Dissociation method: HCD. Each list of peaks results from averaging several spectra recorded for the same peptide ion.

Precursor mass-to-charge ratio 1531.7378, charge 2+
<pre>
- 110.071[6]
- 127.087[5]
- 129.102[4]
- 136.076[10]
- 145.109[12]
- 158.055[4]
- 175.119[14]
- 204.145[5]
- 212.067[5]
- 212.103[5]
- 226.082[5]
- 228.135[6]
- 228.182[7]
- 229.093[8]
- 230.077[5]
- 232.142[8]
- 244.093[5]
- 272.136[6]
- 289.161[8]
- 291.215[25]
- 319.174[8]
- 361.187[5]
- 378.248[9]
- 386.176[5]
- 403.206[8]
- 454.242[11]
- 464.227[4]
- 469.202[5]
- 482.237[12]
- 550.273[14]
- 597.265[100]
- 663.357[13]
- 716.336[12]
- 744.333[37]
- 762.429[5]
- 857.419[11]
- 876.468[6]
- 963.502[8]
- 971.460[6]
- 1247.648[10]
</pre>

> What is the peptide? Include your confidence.
(+144.10)-SSYDFINNNSQNSTVGNLSNVLFNNR (firm)

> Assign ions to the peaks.
136.076 = Y immonium | 145.109 = intact tag | 175.119 = y(1) | 204.145 = a(1) | 228.135 = internal IN | 229.093 = internal NN | 232.142 = b(1) | 272.136 = y(2)-NH3 | 289.161 = y(2) | 319.174 = b(2) | 386.176 = y(3)-NH3 | 403.206 = y(3) | 454.242 = a(3) | 464.227 = b(3)-H2O | 482.237 = b(3) | 550.273 = y(4) | 597.265 = b(4) | 663.357 = y(5) | 716.336 = a(5) | 744.333 = b(5) | 762.429 = y(6) | 857.419 = b(6) | 876.468 = y(7) | 963.502 = y(8) | 971.460 = b(7) | 1247.648 = y(11)